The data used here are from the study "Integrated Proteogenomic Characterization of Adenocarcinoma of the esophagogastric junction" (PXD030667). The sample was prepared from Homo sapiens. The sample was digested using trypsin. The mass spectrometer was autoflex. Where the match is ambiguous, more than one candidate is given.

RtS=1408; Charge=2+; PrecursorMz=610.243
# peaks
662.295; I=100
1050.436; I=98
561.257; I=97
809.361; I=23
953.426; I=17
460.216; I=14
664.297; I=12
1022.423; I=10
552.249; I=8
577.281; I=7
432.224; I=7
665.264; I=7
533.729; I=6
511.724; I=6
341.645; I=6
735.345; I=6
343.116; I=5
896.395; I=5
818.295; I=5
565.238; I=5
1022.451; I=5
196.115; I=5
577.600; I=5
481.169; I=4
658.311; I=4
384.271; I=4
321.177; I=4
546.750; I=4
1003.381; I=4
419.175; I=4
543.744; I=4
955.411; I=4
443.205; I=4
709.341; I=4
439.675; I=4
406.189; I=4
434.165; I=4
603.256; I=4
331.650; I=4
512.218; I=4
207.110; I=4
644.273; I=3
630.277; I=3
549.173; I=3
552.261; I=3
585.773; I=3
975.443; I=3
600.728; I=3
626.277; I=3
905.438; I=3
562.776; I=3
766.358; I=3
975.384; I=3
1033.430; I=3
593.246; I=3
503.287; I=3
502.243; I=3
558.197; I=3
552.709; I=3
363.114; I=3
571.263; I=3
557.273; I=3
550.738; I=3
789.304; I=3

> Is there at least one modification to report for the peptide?
Yes. Modification list: phosphorylation on S2.

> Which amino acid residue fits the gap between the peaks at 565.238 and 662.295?
Gap: 97.057 | Match: proline (P) | Residue mass: 97.053

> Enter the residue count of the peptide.
A total of 11 residues.

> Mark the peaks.
321.18  y3
331.65  y6++
419.18  y4-NH3
460.22  b5-H3PO4
511.72  y10-H3PO4++
557.27  b6-H3PO4
558.20  b5
561.26  parent-H3PO4++
565.24  y5
644.27  y6-H2O
662.30  y6
809.36  y7
896.40  y8
953.43  y9
975.38  b10-H3PO4
1022.45  y10-H3PO4

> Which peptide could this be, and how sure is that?
VS(+79.97)GSFPEDSSK
Probability correct: 99%
Not ruled out: -

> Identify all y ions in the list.
y3, y5, y6, y7, y8 and y9.

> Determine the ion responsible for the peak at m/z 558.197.
The peak at m/z 558.197 is the ion b5, which here means the first 5 residues (VSGSF), charge 1+.

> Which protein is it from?
Syntaxin-7 (STX7, O15400), residues 128 to 138.

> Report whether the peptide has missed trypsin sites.
No.